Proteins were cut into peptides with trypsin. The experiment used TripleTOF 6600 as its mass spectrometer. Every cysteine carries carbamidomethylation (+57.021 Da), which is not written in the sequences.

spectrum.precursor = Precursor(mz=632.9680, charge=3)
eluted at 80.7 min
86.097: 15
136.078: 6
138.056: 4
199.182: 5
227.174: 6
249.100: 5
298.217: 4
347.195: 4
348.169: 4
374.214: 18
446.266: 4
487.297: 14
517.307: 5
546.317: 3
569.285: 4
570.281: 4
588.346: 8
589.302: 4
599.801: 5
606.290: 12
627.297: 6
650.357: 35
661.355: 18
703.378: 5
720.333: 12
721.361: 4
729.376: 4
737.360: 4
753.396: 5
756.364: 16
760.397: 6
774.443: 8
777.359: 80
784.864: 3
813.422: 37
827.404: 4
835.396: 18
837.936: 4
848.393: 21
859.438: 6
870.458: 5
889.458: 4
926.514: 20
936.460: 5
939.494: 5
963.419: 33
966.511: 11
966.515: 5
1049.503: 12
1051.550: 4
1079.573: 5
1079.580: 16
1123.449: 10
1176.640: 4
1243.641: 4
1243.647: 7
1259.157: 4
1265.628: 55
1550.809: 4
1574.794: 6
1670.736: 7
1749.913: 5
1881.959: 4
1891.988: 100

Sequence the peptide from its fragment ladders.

In neutral form, the 3+ precursor at m/z 632.9680 has a mass of 1895.882 Da.

For the y series, read from the C-terminus and start from water plus a proton (19.018):
y? 347.195: +328.177 = a gap that this step does not resolve
y? 446.266: +99.071 = V
y? 606.290: +160.024 = C(+57.02)
y? 720.333: +114.043 = N
y? 777.359: +57.026 = G
y? 848.393: +71.034 = A
y? 963.419: +115.026 = D
y? 1123.449: +160.030 = C(+57.02)
From the last y ion to the whole peptide (MH+): 773.44 = a gap that this step does not resolve

Take a proton (1.007) as the start and read the b series from the N-terminus:
b2 227.174: +226.167 = maybe L/I + L/I
b3 298.217: +71.043 = A
b? 661.355: +363.138 = a gap that this step does not resolve
b? 774.443: +113.088 = L/I
b? 1049.503: +275.060 = a gap that fits C(+57.02) + D (order open)

Putting the steps together: <226.167>A<363.138>LCDAGNCV<328.177>. This is not a full sequence. Mass does not tell L from I, so L stands for either.

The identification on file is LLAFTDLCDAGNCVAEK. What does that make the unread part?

226.167 Da is LL, whose residues add up to 226.168.
363.138 Da is FTD, whose residues add up to 363.143.
328.177 Da is AEK, whose residues add up to 328.175.
The peptide's calculated mass is 1895.876 Da.

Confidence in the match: confident, 99%
Ions assigned: 86.097 (L/I immonium) | 199.182 (a2) | 227.174 (b2) | 298.217 (b3) | 347.195 (y3) | 446.266 (y4) | 606.290 (y5) | 627.297 (precursor-NH3+++) | 661.355 (b6) | 720.333 (y6) | 774.443 (b7) | 777.359 (y7) | 848.393 (y8) | 963.419 (y9) | 1049.503 (b9) | 1123.449 (y10) | 1670.736 (y15)